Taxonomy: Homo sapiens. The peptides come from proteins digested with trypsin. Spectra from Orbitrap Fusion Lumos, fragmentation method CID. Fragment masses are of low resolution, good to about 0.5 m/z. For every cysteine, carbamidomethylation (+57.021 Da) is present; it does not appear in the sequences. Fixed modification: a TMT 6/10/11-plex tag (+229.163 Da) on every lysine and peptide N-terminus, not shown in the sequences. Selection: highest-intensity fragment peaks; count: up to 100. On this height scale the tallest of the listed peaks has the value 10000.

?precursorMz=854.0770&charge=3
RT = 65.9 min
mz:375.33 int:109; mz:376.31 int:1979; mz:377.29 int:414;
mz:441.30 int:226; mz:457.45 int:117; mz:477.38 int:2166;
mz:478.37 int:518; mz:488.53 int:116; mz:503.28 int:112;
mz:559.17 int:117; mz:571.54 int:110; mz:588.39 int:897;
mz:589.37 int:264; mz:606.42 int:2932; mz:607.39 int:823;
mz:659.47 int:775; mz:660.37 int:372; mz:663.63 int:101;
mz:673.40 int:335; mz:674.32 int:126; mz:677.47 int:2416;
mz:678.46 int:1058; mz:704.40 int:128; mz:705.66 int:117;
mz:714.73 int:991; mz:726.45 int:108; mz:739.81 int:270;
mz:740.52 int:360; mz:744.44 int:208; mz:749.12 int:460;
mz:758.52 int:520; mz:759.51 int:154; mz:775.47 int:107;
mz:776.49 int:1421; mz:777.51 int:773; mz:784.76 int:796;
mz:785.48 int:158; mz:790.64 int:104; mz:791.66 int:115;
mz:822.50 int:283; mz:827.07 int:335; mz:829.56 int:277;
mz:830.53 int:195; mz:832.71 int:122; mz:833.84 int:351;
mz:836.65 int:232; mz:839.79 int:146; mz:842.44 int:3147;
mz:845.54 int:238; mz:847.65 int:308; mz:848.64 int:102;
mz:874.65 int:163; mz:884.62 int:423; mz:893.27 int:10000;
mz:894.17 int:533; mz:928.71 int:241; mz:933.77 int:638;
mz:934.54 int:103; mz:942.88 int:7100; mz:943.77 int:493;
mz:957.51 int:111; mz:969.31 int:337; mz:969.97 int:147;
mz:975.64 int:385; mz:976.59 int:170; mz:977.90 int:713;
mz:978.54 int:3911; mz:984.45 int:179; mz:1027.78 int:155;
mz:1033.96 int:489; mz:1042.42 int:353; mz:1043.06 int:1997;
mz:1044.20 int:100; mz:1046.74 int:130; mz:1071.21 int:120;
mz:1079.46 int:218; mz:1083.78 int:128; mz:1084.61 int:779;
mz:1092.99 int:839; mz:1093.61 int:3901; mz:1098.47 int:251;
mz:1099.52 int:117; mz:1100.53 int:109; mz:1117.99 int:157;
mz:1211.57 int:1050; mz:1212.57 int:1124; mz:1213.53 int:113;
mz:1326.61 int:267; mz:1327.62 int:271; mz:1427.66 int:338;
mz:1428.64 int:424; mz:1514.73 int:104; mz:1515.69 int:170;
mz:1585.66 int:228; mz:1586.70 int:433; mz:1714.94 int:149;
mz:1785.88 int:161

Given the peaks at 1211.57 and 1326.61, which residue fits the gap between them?
Difference 115.04, in line with aspartate (D) (residue mass 115.03).

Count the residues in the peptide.
19 residues in total.

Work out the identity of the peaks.
376.31 [y1], 477.38 [y2], 606.42 [y3], 677.47 [y4], 776.49 [y5], 847.65 [y6], 975.64 [y7], 1098.47 [b7], 1211.57 [b8], 1326.61 [b9], 1427.66 [b10], 714.73 [b10(2+)], 1585.66 [b12], 893.27 [b14(2+)], 942.88 [b15(2+)], 977.90 [b16(2+)], 1042.42 [b17(2+)], 1092.99 [b18(2+)], 588.39 [y3-H2O], 659.47 [y4-H2O], 758.52 [y5-H2O], 829.56 [y6-H2O], 377.29 [y1 M+1], 478.37 [y2 M+1], 607.39 [y3 M+1], 660.37 [y4-H2O M+1], 678.46 [y4 M+1], 759.51 [y5-H2O M+1], 777.51 [y5 M+1], 848.64 [y6 M+1], 976.59 [y7 M+1], 1099.52 [b7 M+1], 1327.62 [b9 M+1]

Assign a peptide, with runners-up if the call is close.
SDM[Oxidation]M[Oxidation]EENIDTSAQAVAETK, 99%

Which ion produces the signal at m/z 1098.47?
The ion observed at m/z 1098.47 is b7. It represents the first 7 residues (SDMMEEN), charge 1+.

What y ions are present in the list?
y1, y2, y3, y4, y5, y6 and y7.